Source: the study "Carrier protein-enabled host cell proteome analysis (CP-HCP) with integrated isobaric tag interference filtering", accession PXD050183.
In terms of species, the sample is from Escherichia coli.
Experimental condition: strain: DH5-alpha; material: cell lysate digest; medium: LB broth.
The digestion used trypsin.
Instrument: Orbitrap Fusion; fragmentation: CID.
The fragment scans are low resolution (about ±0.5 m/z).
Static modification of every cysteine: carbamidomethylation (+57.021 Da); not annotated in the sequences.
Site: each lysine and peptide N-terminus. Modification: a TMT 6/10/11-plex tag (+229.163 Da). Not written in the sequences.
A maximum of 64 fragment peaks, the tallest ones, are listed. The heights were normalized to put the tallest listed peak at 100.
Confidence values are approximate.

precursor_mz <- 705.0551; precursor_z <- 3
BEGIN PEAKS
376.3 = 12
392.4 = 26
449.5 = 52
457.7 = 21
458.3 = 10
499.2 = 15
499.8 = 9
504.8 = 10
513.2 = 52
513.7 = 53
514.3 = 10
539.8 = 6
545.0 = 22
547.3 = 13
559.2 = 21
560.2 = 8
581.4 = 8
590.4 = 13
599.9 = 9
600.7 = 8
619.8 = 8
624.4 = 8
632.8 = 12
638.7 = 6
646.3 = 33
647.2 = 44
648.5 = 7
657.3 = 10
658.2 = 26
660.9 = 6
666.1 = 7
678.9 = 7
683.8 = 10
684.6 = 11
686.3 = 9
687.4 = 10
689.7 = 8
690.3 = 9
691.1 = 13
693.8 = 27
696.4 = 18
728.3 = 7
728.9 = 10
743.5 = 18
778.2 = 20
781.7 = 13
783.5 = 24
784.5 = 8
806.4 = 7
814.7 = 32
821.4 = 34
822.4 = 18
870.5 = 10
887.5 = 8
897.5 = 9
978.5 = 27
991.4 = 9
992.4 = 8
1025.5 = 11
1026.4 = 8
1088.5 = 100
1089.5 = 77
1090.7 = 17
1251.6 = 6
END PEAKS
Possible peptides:
1. FVAVHNQPGLYVGQQAR [99%]
Elemental formula: C93[13C]4H150N27[15N]O25
Calculated monoisotopic mass: 2112.1431 Da
Precursor mass error: +0.2 ppm
Bond coverage: 12 of 16
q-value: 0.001
Protein match: Outer membrane protein Slp (slp, P37194)
Protein's organism: Escherichia coli
Neutral mass: 2112.143 Da
Order not shown by the fragments: F1-A3, Q15-R17
Peak labels:
392.4 → b5^2
449.5 → b6^2
458.3 → b2-H2O
513.7 → b7^2
545.0 → y10^2
547.3 → b3
559.2 → y5
560.2 → y5+i
581.4 → b9-H2O^2
590.4 → b9^2
646.3 → b4
647.2 → b10^2
658.2 → y6
666.1 → y12^2
728.9 → b11^2
778.2 → b12^2
783.5 → b5
784.5 → b5+i
806.4 → b13^2
821.4 → y7
822.4 → y7+i
870.5 → b14^2
897.5 → b6
991.4 → y9
992.4 → y9+i
1025.5 → b7
1026.4 → b7+i
1088.5 → y10
1089.5 → y10+i